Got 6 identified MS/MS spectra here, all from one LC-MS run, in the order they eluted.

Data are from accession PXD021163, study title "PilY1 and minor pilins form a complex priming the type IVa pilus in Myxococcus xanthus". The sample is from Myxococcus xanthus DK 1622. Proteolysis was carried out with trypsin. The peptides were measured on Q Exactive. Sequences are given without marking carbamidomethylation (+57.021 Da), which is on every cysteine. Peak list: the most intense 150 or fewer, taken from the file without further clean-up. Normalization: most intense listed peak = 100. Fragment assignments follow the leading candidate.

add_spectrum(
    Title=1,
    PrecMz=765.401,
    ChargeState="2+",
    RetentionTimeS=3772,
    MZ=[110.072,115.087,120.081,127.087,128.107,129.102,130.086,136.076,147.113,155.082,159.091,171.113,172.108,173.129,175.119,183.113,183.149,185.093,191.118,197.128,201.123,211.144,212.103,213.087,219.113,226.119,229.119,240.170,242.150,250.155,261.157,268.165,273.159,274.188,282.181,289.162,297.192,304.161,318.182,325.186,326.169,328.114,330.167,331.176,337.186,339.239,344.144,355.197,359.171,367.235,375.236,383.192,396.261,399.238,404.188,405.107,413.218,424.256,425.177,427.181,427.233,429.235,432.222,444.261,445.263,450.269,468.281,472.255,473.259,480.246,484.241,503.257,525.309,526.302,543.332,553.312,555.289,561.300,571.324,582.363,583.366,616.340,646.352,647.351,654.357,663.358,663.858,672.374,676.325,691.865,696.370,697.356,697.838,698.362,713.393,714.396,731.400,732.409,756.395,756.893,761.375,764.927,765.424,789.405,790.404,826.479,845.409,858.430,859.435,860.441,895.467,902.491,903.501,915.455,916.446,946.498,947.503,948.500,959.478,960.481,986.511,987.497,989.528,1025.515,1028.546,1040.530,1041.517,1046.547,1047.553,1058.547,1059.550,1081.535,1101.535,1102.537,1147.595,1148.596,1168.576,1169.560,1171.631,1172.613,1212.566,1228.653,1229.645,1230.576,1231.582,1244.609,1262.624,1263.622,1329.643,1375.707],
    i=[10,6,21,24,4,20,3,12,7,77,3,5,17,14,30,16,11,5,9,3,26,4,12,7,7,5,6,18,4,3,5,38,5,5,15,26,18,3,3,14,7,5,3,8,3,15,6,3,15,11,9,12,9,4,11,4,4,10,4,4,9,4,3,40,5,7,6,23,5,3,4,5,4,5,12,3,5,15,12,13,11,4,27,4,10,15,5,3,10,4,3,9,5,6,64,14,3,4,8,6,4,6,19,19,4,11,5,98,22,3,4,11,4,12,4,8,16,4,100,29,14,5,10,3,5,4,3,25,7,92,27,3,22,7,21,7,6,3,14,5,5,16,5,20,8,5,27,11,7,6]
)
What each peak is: 175.119 [y1], 304.161 [y2], 432.222 [y3], 646.352 [y5], 761.375 [y6], 858.430 [y7], 959.478 [y8], 480.246 [y8^2], 1058.547 [y9], 1171.631 [y10], 1228.653 [y11], 663.358 [y12^2], 691.865 [y13^2], 359.171 [b4], 472.255 [b5], 571.324 [b6], 672.374 [b7], 1040.530 [y9-H2O], 1041.517 [y9-NH3], 553.312 [b6-H2O], 654.357 [b7-H2O], 331.176 [a4], 444.261 [a5], 543.332 [a6], 756.395 [p-H2O^2], 212.103 [int. GPG], 268.165 [int. PGL], 325.186 [int. GPGL], 330.167 [int. DTL], 367.235 [int. PGLV], 468.281 [int. PGLVT], 120.081 [imm F], 445.263 [a5 isotope], 473.259 [b5 isotope], 647.351 [y5 isotope], 663.858 [y12^2 isotope], 756.893 [p-H2O^2 isotope], 859.435 [y7 isotope], 860.441 [y7 2nd isotope], 960.481 [y8 isotope], 1059.550 [y9 isotope]
Best candidate: FGPGLVTPDTLQER (secure, 99%)
Chemical formula: C68H108N18O22
Taxon: Myxococcus xanthus

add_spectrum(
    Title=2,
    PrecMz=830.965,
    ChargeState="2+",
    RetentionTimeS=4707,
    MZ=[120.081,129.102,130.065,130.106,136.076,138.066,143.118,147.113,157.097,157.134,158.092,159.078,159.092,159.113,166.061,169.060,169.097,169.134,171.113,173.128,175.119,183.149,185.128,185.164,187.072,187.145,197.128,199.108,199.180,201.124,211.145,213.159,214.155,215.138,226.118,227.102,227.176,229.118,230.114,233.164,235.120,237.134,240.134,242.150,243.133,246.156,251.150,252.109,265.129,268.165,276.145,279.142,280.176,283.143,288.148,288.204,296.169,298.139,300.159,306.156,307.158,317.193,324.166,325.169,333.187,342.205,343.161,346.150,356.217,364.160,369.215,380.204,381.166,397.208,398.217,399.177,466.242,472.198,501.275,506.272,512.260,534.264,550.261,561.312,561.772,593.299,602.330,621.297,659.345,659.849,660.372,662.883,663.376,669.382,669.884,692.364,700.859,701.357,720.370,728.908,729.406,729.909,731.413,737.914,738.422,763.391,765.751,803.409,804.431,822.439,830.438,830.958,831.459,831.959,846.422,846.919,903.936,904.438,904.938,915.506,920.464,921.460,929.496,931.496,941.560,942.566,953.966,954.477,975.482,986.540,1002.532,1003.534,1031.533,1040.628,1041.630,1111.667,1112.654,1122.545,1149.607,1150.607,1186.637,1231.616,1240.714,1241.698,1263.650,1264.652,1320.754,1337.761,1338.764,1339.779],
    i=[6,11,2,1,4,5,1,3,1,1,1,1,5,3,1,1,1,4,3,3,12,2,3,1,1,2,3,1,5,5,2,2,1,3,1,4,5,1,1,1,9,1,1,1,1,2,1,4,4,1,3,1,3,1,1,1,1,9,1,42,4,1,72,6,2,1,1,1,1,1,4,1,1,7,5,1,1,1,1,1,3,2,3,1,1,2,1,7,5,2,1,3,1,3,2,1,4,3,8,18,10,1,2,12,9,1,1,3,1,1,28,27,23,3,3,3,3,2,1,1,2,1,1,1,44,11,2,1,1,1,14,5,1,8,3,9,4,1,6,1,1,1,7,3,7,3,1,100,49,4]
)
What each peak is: 175.119 [y1], 246.156 [y2], 317.193 [y3], 941.560 [y9], 1040.628 [y10], 1111.667 [y11], 1240.714 [y12], 1337.761 [y13], 669.382 [y13^2], 737.914 [y14^2], 324.166 [b3], 550.261 [b5], 621.297 [b6], 720.370 [b7], 501.275 [b10^2], 158.092 [y1-NH3], 660.372 [y13-H2O^2], 728.908 [y14-H2O^2], 169.097 [b2-H2O], 306.156 [b3-H2O], 159.113 [a2], 296.169 [a3], 830.958 [p^2], 143.118 [int. AV-CO], 157.134 [int. LA-CO], 169.134 [int. VP-CO], 171.113 [int. AV], 183.149 [int. PL-CO], 185.128 [int. LA], 197.128 [int. VP], 199.108 [int. PE-CO], 211.145 [int. PL], 227.102 [int. PE], 235.120 [int. HP], 237.134 [int. VH], 242.150 [int. VAA], 268.165 [int. AVP], 298.139 [int. PEA], 346.150 [int. HPE-H2O], 364.160 [int. HPE], 397.208 [int. PEAV], 307.158 [b3-H2O isotope], 325.169 [b3 isotope], 669.884 [y13^2 isotope], 729.406 [y14-H2O^2 isotope], 729.909 [y14-H2O^2 2nd isotope], 738.422 [y14^2 isotope], 831.459 [p^2 isotope], 831.959 [p^2 2nd isotope], 942.566 [y9 isotope], 1041.630 [y10 isotope], 1338.764 [y13 isotope]
Best candidate: SVHPEAVPLALMVAAR (secure, 99%)
Chemical formula: C74H125N21O20S
Taxon: Myxococcus xanthus

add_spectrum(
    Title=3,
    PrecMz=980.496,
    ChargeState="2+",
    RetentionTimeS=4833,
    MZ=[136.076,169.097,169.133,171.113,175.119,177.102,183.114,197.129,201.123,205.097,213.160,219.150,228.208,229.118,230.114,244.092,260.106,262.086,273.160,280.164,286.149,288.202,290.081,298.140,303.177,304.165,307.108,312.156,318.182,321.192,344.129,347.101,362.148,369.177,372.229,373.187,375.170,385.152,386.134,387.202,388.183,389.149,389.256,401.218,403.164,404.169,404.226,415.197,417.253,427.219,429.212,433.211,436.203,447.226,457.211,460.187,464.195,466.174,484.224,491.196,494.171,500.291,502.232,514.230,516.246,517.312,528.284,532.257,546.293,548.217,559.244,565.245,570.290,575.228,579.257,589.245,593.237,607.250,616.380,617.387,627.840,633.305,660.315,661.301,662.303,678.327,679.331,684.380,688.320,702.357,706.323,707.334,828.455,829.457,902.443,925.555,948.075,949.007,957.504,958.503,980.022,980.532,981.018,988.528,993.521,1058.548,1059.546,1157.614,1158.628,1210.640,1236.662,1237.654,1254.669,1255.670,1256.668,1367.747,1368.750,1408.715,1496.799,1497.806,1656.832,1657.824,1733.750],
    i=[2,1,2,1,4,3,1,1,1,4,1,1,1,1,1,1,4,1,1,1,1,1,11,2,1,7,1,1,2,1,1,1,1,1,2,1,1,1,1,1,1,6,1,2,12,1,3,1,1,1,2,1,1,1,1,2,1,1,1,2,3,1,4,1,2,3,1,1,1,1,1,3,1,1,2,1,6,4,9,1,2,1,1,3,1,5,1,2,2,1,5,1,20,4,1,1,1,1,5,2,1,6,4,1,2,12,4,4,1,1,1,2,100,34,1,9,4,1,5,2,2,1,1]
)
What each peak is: 175.119 [y1], 303.177 [y2], 404.226 [y3], 517.312 [y4], 616.380 [y5], 828.455 [y7], 957.504 [y8], 1058.548 [y9], 1157.614 [y10], 1254.669 [y11], 627.840 [y11^2], 1367.747 [y12], 684.380 [y12^2], 1496.799 [y13], 1656.832 [y14], 205.097 [b2], 304.165 [b3], 464.195 [b4], 593.237 [b5], 706.323 [b6], 902.443 [b8], 286.149 [y2-NH3], 387.202 [y3-NH3], 500.291 [y4-NH3], 1236.662 [y11-H2O], 1237.654 [y11-NH3], 575.228 [b5-H2O], 688.320 [b6-H2O], 177.102 [a2], 436.203 [a4], 565.245 [a5], 678.327 [a6], 169.133 [int. PV-CO], 183.114 [int. VT-H2O], 197.129 [int. PV], 201.123 [int. VT], 213.160 [int. VL], 230.114 [int. TQ], 260.106 [int. VC], 262.086 [int. CE-CO], 290.081 [int. CE], 312.156 [int. PDV], 385.152 [int. CEL-H2O], 389.149 [int. VCE], 403.164 [int. CEL], 427.219 [int. PVTE], 502.232 [int. VCEL], 404.169 [int. CEL isotope], 617.387 [y5 isotope], 679.331 [a6 isotope], 829.457 [y7 isotope], 958.503 [y8 isotope], 1059.546 [y9 isotope], 1255.670 [y11 isotope], 1256.668 [y11 2nd isotope], 1368.750 [y12 isotope], 1497.806 [y13 isotope], 1657.824 [y14 isotope]
Best candidate: GFVCELPVTEPDVLTQR (secure, 99%)
Chemical formula: C86H138N22O28S
Taxon: Myxococcus xanthus

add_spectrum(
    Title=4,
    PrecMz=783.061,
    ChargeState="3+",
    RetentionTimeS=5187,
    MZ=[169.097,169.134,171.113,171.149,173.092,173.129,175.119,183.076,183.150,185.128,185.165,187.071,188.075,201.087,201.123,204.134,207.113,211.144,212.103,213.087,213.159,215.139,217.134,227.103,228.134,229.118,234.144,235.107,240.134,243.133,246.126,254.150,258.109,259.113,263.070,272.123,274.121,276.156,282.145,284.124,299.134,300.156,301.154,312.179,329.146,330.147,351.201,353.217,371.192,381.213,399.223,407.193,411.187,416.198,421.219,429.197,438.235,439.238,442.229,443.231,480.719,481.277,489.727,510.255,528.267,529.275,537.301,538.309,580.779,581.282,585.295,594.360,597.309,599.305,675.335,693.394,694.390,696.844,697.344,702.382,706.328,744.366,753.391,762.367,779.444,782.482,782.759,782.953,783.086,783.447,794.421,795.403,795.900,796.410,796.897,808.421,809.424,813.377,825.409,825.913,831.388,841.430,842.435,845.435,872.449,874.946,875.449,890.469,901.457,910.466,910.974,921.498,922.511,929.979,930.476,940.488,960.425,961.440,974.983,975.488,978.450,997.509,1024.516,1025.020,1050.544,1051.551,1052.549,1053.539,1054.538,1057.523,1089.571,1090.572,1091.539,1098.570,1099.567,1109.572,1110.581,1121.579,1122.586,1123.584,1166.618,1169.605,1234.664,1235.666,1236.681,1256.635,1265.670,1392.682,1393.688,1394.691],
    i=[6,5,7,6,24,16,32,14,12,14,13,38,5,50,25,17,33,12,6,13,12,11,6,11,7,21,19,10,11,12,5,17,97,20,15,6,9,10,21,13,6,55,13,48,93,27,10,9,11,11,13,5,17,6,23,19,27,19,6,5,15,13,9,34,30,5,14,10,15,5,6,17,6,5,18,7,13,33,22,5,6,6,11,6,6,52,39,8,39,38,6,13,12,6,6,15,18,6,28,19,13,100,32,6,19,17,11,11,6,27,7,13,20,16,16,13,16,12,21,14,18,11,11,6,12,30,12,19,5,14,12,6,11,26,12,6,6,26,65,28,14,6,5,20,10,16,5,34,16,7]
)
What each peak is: 234.144 [y2], 312.179 [y5^2], 1057.523 [y9], 1392.682 [y12], 696.844 [y12^2], 753.391 [y13^2], 825.409 [y15^2], 874.946 [y16^2], 910.466 [y17^2], 974.983 [y18^2], 1024.516 [y19^2], 1109.572 [y21^2], 201.087 [b2], 300.156 [b3], 399.223 [b4], 528.267 [b5], 599.305 [b6], 901.457 [y17-H2O^2], 183.076 [b2-H2O], 282.145 [b3-H2O], 381.213 [b4-H2O], 510.255 [b5-H2O], 173.092 [a2], 228.134 [int. AVG], 529.275 [b5 isotope], 697.344 [y12^2 isotope], 825.913 [y15^2 isotope], 875.449 [y16^2 isotope], 910.974 [y17^2 isotope], 975.488 [y18^2 isotope], 1025.020 [y19^2 isotope], 1393.688 [y12 isotope], 1394.691 [y12 2nd isotope]
Best candidate: EAVVEAVGSLPTHAEFSEFLSK (probable, 90%)
Chemical formula: C106H163N25O35
Taxon: Myxococcus xanthus
Probably co-isolated: DAAAIAEIDGVVSFGK/2 at m/z 781.90, with 187.071 [b2], 204.134 [y2], 258.109 [b3], 329.146 [b4], 351.201 [y3], 438.235 [y4], 442.229 [b5], 537.301 [y5], 693.394 [y7], 808.421 [y8], 921.498 [y9], 1050.544 [y10], 1121.579 [y11], 1234.664 [y12]

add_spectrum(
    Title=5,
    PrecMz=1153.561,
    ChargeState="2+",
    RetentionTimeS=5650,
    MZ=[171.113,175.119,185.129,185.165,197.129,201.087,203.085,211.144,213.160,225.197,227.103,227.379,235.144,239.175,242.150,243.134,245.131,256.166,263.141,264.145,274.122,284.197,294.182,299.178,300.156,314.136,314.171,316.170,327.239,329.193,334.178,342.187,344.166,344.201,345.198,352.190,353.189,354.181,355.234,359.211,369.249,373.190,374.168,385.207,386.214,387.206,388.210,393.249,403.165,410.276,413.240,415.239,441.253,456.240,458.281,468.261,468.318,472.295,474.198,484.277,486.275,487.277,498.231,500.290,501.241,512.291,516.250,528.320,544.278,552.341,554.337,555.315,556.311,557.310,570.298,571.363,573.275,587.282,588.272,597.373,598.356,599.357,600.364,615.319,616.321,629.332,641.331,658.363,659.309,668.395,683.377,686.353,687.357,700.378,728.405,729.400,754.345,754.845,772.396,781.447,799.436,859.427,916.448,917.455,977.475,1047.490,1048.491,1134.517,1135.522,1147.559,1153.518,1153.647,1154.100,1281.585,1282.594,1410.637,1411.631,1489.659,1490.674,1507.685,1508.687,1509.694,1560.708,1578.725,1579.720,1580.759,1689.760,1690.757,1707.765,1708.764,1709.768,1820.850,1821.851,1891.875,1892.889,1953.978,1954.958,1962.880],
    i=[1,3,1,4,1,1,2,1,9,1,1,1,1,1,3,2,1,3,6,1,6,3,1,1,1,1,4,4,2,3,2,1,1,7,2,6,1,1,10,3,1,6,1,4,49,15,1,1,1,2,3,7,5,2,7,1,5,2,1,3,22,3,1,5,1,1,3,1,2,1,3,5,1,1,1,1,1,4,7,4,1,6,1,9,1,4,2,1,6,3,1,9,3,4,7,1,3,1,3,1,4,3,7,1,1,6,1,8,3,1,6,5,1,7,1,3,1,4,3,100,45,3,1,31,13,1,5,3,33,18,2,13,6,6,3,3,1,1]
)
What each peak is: 175.119 [y1], 329.193 [y3], 386.214 [y4], 501.241 [y5], 588.272 [y6], 659.309 [y7], 772.396 [y8], 859.427 [y9], 916.448 [y10], 1047.490 [y11], 1134.517 [y12], 1281.585 [y13], 1410.637 [y14], 1507.685 [y15], 754.345 [y15^2], 1578.725 [y16], 1707.765 [y17], 1820.850 [y18], 1891.875 [y19], 213.160 [b2], 344.201 [b3], 415.239 [b4], 486.275 [b5], 599.357 [b6], 728.405 [b7], 799.436 [b8], 1489.659 [y15-H2O], 1560.708 [y16-H2O], 1689.760 [y17-H2O], 468.261 [b5-H2O], 185.165 [a2], 458.281 [a5], 571.363 [a6], 185.129 [int. AI], 201.087 [int. EA], 203.085 [int. MA], 227.103 [int. PE], 243.134 [int. IE], 245.131 [int. LM], 256.166 [int. AAI], 274.122 [int. MAA], 314.171 [int. AIE], 316.170 [int. LMA], 374.168 [int. PEF], 385.207 [int. AAIE], 387.206 [int. LMAA], 388.210 [int. LMAA isotope], 487.277 [b5 isotope], 600.364 [b6 isotope], 754.845 [y15^2 isotope], 917.455 [y10 isotope], 1048.491 [y11 isotope], 1135.522 [y12 isotope], 1282.594 [y13 isotope], 1411.631 [y14 isotope], 1490.674 [y15-H2O isotope], 1508.687 [y15 isotope], 1509.694 [y15 2nd isotope], 1579.720 [y16 isotope], 1690.757 [y17-H2O isotope], 1708.764 [y17 isotope], 1709.768 [y17 2nd isotope], 1821.851 [y18 isotope], 1892.889 [y19 isotope]
Best candidate: VLMAAIEAPEFSMGSLASDGPGR (secure, 99%)
Chemical formula: C99H160N26O33S2
Taxon: Myxococcus xanthus

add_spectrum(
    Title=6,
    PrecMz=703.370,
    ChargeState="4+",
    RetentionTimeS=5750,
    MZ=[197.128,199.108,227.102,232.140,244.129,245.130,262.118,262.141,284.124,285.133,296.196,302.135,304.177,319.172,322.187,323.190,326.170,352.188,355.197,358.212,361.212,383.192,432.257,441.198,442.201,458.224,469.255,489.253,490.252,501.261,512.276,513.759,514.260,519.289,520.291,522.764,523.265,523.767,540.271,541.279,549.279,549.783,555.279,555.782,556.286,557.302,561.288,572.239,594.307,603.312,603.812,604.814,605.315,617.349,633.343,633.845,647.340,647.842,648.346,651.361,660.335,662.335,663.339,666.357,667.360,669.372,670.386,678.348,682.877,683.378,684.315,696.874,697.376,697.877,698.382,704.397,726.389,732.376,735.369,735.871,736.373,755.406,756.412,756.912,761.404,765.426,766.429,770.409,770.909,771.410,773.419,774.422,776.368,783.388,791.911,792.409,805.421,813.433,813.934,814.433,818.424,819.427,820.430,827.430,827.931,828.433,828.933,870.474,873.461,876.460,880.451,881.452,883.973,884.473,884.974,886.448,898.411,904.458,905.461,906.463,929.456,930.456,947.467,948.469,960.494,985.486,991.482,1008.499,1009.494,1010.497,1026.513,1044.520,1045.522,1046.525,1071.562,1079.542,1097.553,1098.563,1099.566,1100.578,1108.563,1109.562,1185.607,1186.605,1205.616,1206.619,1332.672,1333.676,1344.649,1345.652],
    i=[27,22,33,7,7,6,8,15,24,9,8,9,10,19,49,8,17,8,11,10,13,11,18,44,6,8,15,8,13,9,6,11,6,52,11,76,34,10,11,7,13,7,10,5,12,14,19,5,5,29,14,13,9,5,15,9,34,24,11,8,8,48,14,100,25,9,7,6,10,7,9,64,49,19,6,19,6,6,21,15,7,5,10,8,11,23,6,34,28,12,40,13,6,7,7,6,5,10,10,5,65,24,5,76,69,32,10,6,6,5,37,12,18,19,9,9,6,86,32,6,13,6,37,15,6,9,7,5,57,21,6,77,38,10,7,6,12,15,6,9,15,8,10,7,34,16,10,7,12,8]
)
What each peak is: 262.141 [y2], 361.212 [y3], 490.252 [y4], 561.288 [y5], 662.335 [y6], 761.404 [y7], 818.424 [y8], 947.467 [y9], 1044.520 [y10], 522.764 [y10^2], 322.187 [b3], 469.255 [b4], 556.286 [b5], 669.372 [b6], 726.389 [b7], 873.461 [b8], 960.494 [b9], 1097.553 [b10], 549.279 [b10^2], 647.340 [b12^2], 696.874 [b13^2], 770.409 [b14^2], 827.430 [b15^2], 883.973 [b16^2], 1332.672 [b25^2], 244.129 [y2-H2O], 929.456 [y9-H2O], 1026.513 [y10-H2O], 513.759 [y10-H2O^2], 304.177 [b3-H2O], 651.361 [b6-H2O], 1079.542 [b10-H2O], 540.271 [b10-H2O^2], 197.128 [int. PV], 199.108 [int. PE-CO], 227.102 [int. PE], 262.118 [int. FN], 284.124 [int. PEG], 285.133 [int. HF], 296.196 [int. PVV], 302.135 [int. TAE], 383.192 [int. PEGV], 555.279 [int. PEGVTA], 323.190 [b3 isotope], 514.260 [y10-H2O^2 isotope], 523.265 [y10^2 isotope], 523.767 [y10^2 2nd isotope], 549.783 [b10^2 isotope], 647.842 [b12^2 isotope], 648.346 [b12^2 2nd isotope], 663.339 [y6 isotope], 697.376 [b13^2 isotope], 697.877 [b13^2 2nd isotope], 698.382 [b13^2 3rd isotope], 770.909 [b14^2 isotope], 771.410 [b14^2 2nd isotope], 819.427 [y8 isotope], 820.430 [y8 2nd isotope], 827.931 [b15^2 isotope], 828.433 [b15^2 2nd isotope], 828.933 [b15^2 3rd isotope], 884.473 [b16^2 isotope], 884.974 [b16^2 2nd isotope], 930.456 [y9-H2O isotope], 948.469 [y9 isotope], 1045.522 [y10 isotope], 1046.525 [y10 2nd isotope], 1098.563 [b10 isotope], 1099.566 [b10 2nd isotope]
Best candidate: AIHFSLGFSHPVVFNLPEGVTAEVDK (secure, 99%)
Chemical formula: C131H196N32O37
Taxon: Myxococcus xanthus